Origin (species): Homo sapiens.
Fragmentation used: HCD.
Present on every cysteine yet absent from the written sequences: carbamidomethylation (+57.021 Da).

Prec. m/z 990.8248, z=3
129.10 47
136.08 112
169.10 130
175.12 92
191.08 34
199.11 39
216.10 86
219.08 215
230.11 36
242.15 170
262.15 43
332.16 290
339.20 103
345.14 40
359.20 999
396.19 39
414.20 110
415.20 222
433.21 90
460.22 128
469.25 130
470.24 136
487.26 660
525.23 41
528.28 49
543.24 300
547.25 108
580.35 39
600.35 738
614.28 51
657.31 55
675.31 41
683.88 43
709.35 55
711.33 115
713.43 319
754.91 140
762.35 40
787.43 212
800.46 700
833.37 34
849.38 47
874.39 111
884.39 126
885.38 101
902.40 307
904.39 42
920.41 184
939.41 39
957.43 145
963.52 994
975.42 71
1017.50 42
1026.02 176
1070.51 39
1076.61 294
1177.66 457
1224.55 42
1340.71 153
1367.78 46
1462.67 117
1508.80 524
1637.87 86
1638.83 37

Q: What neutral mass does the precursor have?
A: The value is 2969.453 Da, the product of (m/z − 1.00728) and 3.

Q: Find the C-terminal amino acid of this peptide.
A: Arginine, written R.

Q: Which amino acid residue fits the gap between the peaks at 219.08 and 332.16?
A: A residue mass of 113.08, that of leucine or isoleucine (L/I), matches the observed gap of 113.08.

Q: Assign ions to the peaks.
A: 175.12 y1, 262.15 y2, 359.20 y3, 487.26 y4, 600.35 y5, 713.43 y6, 800.46 y7, 963.52 y8, 1076.61 y9, 1177.66 y10, 1340.71 y11, 1508.80 y13, 754.91 y13^2+, 1026.02 y18^2+, 219.08 b2, 332.16 b3, 460.22 b4, 547.25 b5, 675.31 b6, 762.35 b7, 849.38 b8, 920.41 b9, 469.25 y4-H2O, 470.24 y4-NH3, 1017.50 y18-NH3^2+, 902.40 b9-H2O, 191.08 a2, 169.10 internal AP, 199.11 internal PT, 216.10 internal QS, 242.15 internal IQ, 339.20 internal IQP, 345.14 internal SQE, 414.20 internal PTSQ, 433.21 internal PAYT, 543.24 internal PTSQE, 709.35 internal PAYTLY, 136.08 imm Y

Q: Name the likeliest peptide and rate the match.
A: SMIQSQSSAPTSQEPAYTLYSLIQPSR
Confidence: high, 99%